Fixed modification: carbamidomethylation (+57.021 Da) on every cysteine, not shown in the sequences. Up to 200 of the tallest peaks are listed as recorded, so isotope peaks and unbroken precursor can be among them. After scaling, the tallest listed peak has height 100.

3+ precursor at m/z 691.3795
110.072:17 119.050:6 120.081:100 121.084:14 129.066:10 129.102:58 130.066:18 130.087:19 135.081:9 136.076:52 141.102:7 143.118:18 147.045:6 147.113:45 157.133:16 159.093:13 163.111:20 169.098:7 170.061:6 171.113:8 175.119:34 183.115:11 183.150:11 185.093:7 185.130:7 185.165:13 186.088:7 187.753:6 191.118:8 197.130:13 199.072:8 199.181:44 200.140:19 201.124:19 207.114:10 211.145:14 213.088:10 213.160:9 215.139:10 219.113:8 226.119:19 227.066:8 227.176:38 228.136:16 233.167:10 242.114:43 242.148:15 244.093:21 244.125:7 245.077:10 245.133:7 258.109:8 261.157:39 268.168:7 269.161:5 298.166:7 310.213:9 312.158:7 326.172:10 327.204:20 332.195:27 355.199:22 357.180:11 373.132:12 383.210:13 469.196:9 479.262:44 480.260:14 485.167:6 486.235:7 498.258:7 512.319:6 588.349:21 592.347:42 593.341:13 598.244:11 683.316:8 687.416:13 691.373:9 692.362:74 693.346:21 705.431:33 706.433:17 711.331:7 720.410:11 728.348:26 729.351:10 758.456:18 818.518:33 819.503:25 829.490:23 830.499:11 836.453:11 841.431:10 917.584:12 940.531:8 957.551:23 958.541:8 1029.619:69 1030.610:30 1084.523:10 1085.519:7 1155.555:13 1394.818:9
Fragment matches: y1 at 147.113; y2 at 261.157; y3 at 332.195; y4 at 479.262; y5 at 592.347; y6 at 705.431; y7 at 818.518; y8 at 917.584; b2 at 227.176; b6 at 728.348; b7 at 841.431; b9 at 1084.523; b10 at 1155.555; y1-H2O at 129.102; y1-NH3 at 130.087; a2 at 199.181; int(LQD) at 357.180; imm(F) at 120.081; imm(F) M+1 at 121.084; y4 M+1 at 480.260; y6 M+1 at 706.433; b6 M+1 at 729.351; b9 M+1 at 1085.519
Plausible peptides:
  ILQEDELQDAVLLLFANK, 99%
Mods: none | Bond coverage: 12 of 17 | Organism: Oryctolagus cuniculus | Precursor neutral mass: 2071.117 Da

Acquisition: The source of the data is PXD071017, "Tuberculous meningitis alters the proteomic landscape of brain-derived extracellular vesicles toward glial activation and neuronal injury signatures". The biological source of the sample is Oryctolagus cuniculus. Brain tissue EVs isolated by differential centrifugation and size exclusion chromatography; SDS solubilization, trypsin/LysC digestion, C18 desalting; nanoLC-MS/MS on Orbitrap Exploris 240, 110 min gradient, label-free. Protein digestion was performed with trypsin. Run on Orbitrap Exploris 240.